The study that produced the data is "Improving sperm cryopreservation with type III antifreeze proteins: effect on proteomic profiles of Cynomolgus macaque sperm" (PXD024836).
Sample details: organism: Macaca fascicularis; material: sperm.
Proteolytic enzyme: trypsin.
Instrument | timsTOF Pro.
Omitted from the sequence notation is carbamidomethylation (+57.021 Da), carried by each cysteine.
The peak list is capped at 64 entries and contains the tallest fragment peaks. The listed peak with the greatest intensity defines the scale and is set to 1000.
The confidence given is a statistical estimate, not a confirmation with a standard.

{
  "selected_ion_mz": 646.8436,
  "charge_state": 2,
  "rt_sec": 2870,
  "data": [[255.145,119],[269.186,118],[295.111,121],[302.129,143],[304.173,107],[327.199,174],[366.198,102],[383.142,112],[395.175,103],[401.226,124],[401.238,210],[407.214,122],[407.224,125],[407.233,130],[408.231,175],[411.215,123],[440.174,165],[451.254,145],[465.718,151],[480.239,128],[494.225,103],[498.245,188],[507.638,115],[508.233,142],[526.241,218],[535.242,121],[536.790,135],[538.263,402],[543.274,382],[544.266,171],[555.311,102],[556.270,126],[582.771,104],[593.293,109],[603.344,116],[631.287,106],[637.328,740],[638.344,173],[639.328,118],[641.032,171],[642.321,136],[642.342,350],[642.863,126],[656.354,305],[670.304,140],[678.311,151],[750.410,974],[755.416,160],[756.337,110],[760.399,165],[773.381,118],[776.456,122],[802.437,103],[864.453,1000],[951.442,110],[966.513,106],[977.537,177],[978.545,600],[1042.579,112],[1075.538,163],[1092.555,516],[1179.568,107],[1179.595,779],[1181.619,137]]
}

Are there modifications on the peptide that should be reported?
The answer is no.

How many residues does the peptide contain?
It has 11 residues.

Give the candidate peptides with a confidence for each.
LSDLNLVMYPK, almost certain

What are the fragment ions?
int(NLV) 327.199
y(3) 407.224
b(4)-H2O 411.215
b(5)-NH3 526.241
y(4) 538.263
b(5) 543.274
y(5) 637.328
b(6)-H2O 638.344
b(6)-NH3 639.328
b(6) 656.354
y(6) 750.410
b(7) 755.416
y(7) 864.453
y(8) 977.537
y(9)-NH3 1075.538
y(9) 1092.555
y(10) 1179.595

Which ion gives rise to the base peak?
m/z 864.453 is labelled y(7), which refers to the last 7 residues (NLVMYPK), charge 1+.